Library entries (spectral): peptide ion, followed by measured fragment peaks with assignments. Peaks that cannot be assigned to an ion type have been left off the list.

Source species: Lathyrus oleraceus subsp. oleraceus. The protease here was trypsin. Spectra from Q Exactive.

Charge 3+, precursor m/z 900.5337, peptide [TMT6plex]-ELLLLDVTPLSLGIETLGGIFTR
BEGIN PEAKS
120.0807:0.04 "Imm-F"
143.1182:0.04 "int. LG-CO"
158.0924:0.03 "y1-NH3"
171.1122:0.06 "int. LG"
173.1286:0.03 "int. VT-CO"
175.1190:0.10 "y1"
183.1129:0.03 "int. VT-H2O"
183.1493:0.17 "int. PL-CO"
199.1076:0.02 "int. TP"
201.1232:0.06 "int. VT"
211.1442:0.09 "int. PL"
221.1285:0.02 "int. FT-CO"
228.1341:0.05 "int. LGG"
229.1184:0.04 "int. LD"
230.1704:0.05 "whole tag"
249.1241:0.02 "int. FT"
258.1449:0.03 "int. SLG"
276.1669:0.03 "y2"
280.1655:0.25 "int. VTP-H2O"
284.1973:0.01 "int. LGI"
298.1397:0.03 "int. DVT-H2O"
298.1758:0.09 "int. VTP"
300.1550:0.02 "int. GIE"
312.1919:0.02 "int. TPL"
316.1504:0.04 "int. DVT"
331.2172:0.03 "a1"
342.2021:0.03 "int. LLD"
359.2126:0.16 "b1"
371.2289:0.01 "int. LSLG"
399.2242:0.02 "int. TPLS"
406.2083:0.04 "y3-NH3"
423.2341:0.06 "y3"
444.3023:0.06 "a2"
468.2817:0.03 "int. PLSLG"
472.2968:0.26 "b2"
536.3196:0.02 "y4"
557.3855:0.04 "a3"
585.3810:0.59 "b3"
593.3401:0.08 "y5"
633.3374:0.01 "y6-NH3"
650.3619:0.23 "y6"
670.4697:0.02 "a4"
698.4649:0.65 "b4"
763.4469:0.07 "y7"
811.5497:0.25 "b5"
864.4922:0.16 "y8"
926.5762:1.00 "b6"
975.5255:0.02 "y9-H2O"
993.5392:0.19 "y9"
1025.6445:0.17 "b7"
1098.7014:0.02 "a8"
1106.6241:0.09 "y10"
1108.6846:0.18 "b8-H2O"
1126.6940:0.31 "b8"
1145.6263:0.02 "y11-H2O"
1163.6423:0.32 "y11"
1276.7303:0.06 "y12"
1363.7566:0.11 "y13"
1476.8469:0.02 "y14"
1573.8987:0.11 "y15"
END PEAKS
Confidence: 99%

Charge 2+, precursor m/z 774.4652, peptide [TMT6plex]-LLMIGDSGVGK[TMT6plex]
BEGIN PEAKS
230.1701:1.00 "whole tag"
315.2596:0.18 "a1"
343.2540:0.41 "b1"
376.2753:0.21 "y1"
428.3430:0.07 "a2"
433.2972:0.16 "y2"
456.3379:0.36 "b2"
532.3659:0.04 "y3"
559.3838:0.03 "a3"
587.3787:0.26 "b3"
589.3871:0.05 "y4"
672.4698:0.02 "a4"
676.4193:0.17 "y5"
700.4637:0.04 "b4"
791.4454:0.04 "y6"
848.4662:0.10 "y7"
872.5062:0.10 "b6"
959.5432:0.03 "b7"
961.5516:0.07 "y8"
1016.5722:0.03 "b8"
1092.5875:0.06 "y9"
1205.6854:0.04 "y10"
1547.9235:0.09 "prec"
END PEAKS
Confidence: 99%

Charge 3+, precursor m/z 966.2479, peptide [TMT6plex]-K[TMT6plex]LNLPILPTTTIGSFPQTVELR
BEGIN PEAKS
120.0810:0.02 "Imm-F"
171.1129:0.04 "int. IG"
175.1187:0.08 "y1"
181.0972:0.04 "int. PT-H2O"
183.1494:0.06 "int. LP-CO"
199.1077:0.04 "int. PT"
211.1443:0.06 "int. LP"
226.1187:0.06 "int. PQ"
230.1703:0.09 "whole tag"
271.1768:0.01 "y2-NH3"
282.1450:0.04 "int. PTT-H2O"
288.2032:0.10 "y2"
300.1554:0.01 "int. PTT"
309.1556:0.03 "int. PQT-H2O"
324.2279:0.02 "int. LPI"
327.1662:0.04 "int. PQT"
401.2032:0.02 "int. PTTT"
417.2460:0.01 "y3"
426.2364:0.02 "int. PQTV"
516.3144:0.01 "y4"
555.2766:0.02 "int. PQTVE"
559.4323:0.03 "a1"
587.4282:0.12 "b1"
617.3622:0.02 "y5"
672.5187:0.05 "a2"
700.5118:0.08 "b2"
745.4201:0.01 "y6"
786.5611:0.11 "a3"
814.5553:0.85 "b3"
825.4468:0.03 "y7-NH3"
842.4735:0.18 "y7"
899.6442:0.67 "a4"
927.6396:1.00 "b4"
989.5391:0.05 "y8"
996.6980:0.03 "a5"
1024.6923:0.36 "b5"
1076.5779:0.06 "y9"
1109.7822:0.33 "a6"
1116.5759:0.01 "y10-NH3"
1120.7532:0.02 "b6-NH3"
1133.5964:0.26 "y10"
1137.7772:0.68 "b6"
1222.8667:0.08 "a7"
1246.6777:0.10 "y11"
1250.8636:0.31 "b7"
1347.7261:0.05 "y12"
1448.7722:0.02 "y13"
1449.7864:0.02 "y13 13C"
1549.8232:0.04 "y14"
1628.8748:0.03 "y15-H2O"
1646.8793:0.13 "y15"
END PEAKS
Confidence: 99%

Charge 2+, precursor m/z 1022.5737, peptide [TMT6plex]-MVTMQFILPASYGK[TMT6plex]
BEGIN PEAKS
120.0810:0.16 "Imm-F"
136.0757:0.02 "Imm-Y"
230.1702:1.00 "whole tag"
256.1291:0.05 "int. PAS"
333.2154:0.26 "a1"
361.1541:0.05 "int. TMQ"
361.2101:0.62 "b1"
376.2754:0.14 "y1"
389.2177:0.04 "int. QFI"
407.1753:0.05 "int. MQF"
432.2840:0.11 "a2"
433.2979:0.28 "y2"
460.2795:0.34 "b2"
533.3314:0.06 "a3"
543.3143:0.05 "b3-H2O"
561.3267:0.42 "b3"
596.3600:0.10 "y3"
674.3564:0.06 "b4-H2O"
683.3920:0.18 "y4"
692.3676:0.31 "b4"
792.4263:0.07 "a5"
820.4265:0.55 "b5"
851.4831:0.58 "y6"
964.5695:0.13 "y7"
967.4952:0.42 "b6"
1052.5883:0.05 "a7"
1080.5811:0.13 "b7"
END PEAKS
Confidence: 99%